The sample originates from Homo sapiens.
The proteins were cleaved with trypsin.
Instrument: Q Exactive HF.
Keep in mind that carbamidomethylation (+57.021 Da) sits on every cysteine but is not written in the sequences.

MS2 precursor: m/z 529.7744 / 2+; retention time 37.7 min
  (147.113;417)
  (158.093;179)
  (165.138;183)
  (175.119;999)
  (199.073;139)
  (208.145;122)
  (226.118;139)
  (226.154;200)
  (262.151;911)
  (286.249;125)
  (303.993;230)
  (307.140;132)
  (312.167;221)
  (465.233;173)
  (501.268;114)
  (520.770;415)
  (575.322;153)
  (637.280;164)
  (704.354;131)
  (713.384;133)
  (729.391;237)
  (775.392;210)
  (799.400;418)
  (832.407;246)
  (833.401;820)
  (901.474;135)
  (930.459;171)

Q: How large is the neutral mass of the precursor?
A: With 1.00728 as the proton mass, (m/z − 1.00728) × 2 = 1057.534 Da.

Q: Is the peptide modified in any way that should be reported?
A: Modifications to report: none.

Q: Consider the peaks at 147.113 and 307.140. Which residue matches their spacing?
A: Observed 160.027, residue mass 160.031, matched to cysteine (C) with carbamidomethylation.

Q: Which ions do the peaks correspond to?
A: [(147.113, "y1"), (307.140, "y2"), (637.280, "y5"), (833.401, "y7"), (930.459, "y8"), (226.154, "b2"), (208.145, "b2-H2O"), (520.770, "prec-H2O(2+)")]

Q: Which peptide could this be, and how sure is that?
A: KPPVCAVCK
Chance of being right: 90%